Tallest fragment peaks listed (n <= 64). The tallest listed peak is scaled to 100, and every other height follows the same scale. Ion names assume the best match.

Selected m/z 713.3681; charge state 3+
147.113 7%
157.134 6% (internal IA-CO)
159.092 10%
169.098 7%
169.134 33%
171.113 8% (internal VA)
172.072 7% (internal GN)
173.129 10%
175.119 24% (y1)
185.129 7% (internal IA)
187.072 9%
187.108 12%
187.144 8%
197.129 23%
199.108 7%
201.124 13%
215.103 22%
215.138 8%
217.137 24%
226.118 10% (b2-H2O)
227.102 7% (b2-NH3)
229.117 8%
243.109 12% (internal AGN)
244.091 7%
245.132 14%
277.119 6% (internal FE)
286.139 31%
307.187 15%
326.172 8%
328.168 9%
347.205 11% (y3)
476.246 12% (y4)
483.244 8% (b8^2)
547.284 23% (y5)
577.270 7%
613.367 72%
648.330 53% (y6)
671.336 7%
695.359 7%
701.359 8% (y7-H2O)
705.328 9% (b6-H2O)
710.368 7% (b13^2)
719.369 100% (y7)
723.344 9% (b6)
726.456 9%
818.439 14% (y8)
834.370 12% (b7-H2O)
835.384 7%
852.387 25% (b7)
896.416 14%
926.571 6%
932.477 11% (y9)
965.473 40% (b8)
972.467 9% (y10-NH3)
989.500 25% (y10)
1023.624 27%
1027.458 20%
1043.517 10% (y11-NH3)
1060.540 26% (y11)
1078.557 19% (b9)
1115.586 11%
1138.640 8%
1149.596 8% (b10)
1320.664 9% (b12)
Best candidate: KN[Deamidated]FQGFELIAGNVATAEATR
ID confidence: good
Modifications: deamidation on N2
Formula: C94H148N26O31
Monoisotopic mass: 2137.0804 Da
Intensity explained: 53%
Protein match: Inosine-5'-monophosphate dehydrogenase (guaB, Q1D5W4)
Position in protein: 264-283
Species: Myxococcus xanthus
Measured neutral mass: 2137.082 Da

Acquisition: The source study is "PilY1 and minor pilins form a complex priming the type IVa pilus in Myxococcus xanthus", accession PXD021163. Organism: Myxococcus xanthus DK 1622. Recorded for this sample: strain: DK1622 derivative. Protein cleavage by trypsin. Acquisition instrument: Q Exactive.